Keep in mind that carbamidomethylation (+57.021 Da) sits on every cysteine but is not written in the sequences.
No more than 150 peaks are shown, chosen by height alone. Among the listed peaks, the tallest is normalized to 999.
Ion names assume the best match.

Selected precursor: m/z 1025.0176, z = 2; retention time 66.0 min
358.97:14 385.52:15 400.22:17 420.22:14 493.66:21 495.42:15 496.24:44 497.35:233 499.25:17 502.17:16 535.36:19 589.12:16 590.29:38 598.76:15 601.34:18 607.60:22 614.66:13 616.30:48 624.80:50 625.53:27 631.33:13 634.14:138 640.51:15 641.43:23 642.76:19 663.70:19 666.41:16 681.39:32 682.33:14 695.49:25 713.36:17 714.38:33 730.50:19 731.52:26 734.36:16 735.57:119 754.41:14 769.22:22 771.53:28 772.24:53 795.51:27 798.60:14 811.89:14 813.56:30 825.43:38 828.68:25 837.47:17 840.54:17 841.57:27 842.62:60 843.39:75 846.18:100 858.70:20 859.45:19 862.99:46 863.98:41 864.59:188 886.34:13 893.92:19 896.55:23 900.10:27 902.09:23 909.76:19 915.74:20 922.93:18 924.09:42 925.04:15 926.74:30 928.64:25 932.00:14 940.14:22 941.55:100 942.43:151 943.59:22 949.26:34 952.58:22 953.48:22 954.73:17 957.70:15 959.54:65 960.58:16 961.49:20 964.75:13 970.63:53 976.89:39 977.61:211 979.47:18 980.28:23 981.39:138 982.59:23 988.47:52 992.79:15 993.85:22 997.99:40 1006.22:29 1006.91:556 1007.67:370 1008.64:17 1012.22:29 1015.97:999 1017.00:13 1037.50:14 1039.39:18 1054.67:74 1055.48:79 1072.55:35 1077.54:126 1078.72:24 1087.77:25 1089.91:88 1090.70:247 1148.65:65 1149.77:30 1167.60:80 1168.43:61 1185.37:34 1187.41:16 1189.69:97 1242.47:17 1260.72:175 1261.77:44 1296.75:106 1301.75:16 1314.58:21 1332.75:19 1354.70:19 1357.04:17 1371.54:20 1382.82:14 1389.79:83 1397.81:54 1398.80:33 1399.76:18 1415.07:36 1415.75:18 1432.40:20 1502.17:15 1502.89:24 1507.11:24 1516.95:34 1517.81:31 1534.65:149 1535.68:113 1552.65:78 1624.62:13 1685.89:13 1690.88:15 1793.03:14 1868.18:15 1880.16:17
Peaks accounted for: y4 (497.35), y6 (735.57), y7 (864.59), y8 (977.61), y9 (1090.70), y10 (1189.69), y11 (1260.72), y12 (1389.79), y12 2+ (695.49), y13 (1502.89), y14 2+ (795.51), y15 2+ (846.18), y5-H2O (616.30), b7-H2O (771.53), b8-NH3 (843.39), b9-H2O (941.55), b9-NH3 (942.43), b10-H2O (1054.67), b11-H2O (1167.60), b12-H2O (1296.75), b13-H2O (1397.81), p-H2O 2+ (1015.97), b9-NH3 13C (943.59), b11-H2O 13C (1168.43), y11 13C (1261.77)
Top candidate: QTETSLEAVLLETHPCSK[Label:13C(6)] [0.99]
Molecular formula: C80[13C]6H143N23O32S; Precursor error: +0.7 ppm; Backbone bonds with an ion: 11 of 17; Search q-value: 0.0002; Organism: Mus musculus; Order not shown by the fragments: Q1-E3, T13-H14, P15-K18

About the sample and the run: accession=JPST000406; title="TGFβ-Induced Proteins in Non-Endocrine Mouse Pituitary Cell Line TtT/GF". The sample analysed here came from Mus musculus. Sample conditions: strain: TtT/GF; material: cultured cells; silac mix: vehicle (light) and SB431542 TGFβ receptor I inhibitor (heavy); fraction: fraction 5. The enzyme used for digestion was trypsin. Spectrometer: LTQ Orbitrap. Fragments were measured at unit resolution, so match them within 0.5 m/z.